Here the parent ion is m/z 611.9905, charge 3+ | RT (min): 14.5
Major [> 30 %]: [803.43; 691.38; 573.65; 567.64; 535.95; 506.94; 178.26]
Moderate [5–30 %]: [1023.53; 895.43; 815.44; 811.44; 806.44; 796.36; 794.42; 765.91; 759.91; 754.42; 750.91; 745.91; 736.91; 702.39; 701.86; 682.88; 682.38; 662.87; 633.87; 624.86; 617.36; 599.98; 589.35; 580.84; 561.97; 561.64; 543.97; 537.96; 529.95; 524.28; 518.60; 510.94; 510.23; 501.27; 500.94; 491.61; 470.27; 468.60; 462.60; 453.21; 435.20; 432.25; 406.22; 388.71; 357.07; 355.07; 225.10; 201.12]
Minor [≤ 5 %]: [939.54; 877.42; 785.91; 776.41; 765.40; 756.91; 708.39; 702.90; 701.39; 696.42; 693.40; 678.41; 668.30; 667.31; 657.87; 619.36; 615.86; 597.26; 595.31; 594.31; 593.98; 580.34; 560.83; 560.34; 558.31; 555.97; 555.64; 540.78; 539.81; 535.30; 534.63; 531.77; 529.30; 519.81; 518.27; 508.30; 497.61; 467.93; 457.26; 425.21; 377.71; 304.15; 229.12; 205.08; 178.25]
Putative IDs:
* DLSHGSAQVKGHGKKVAD 99%
Mods: none; Elemental formula: C77H128N26O26; Monoisotopic mass: 1832.9493 Da; Precursor error: +0.2 ppm; Taxon: Homo sapiens; Measured neutral mass: 1832.950 Da; Residues the ladder does not order: A17-D18
Fragment ions: 573.65 -> y17^3; 691.38 -> y14^2; 535.95 -> y16^3; 506.94 -> y15^3; 803.43 -> y16^2; 759.91 -> y15^2; 811.44 -> y8; 895.43 -> b9; 406.22 -> y8^2; 701.86 -> b14^2; 201.12 -> a2; 682.88 -> y14-H2O^2 13C; 682.38 -> y14-H2O^2; 796.36 -> b8; 662.87 -> y13^2; 765.91 -> b15^2; 617.36 -> y6; 435.20 -> b4-H2O; 432.25 -> y4; 794.42 -> y8-NH3; 453.21 -> b4; 1023.53 -> b10; 806.44 -> b16-H2O^2; 754.42 -> y7; 815.44 -> b16^2; 510.23 -> b5; 750.91 -> y15-H2O^2; 470.27 -> y9^2; 425.21 -> a4; 531.77 -> b11-H2O^2; 939.54 -> y9; 377.71 -> y7^2; 229.12 -> b2; 540.78 -> b11^2; 877.42 -> b9-H2O; 619.36 -> y12^2; 560.34 -> y5; 668.30 -> b7; 519.81 -> y10^2; 304.15 -> y3; 205.08 -> y2; 597.26 -> b6; 756.91 -> b15-H2O^2

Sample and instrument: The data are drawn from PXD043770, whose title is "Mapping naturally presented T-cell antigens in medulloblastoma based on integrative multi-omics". Taxon: Homo sapiens. Protease treatment was omitted before the peptides were measured. Instrument: Orbitrap Fusion Lumos; fragmentation: CID.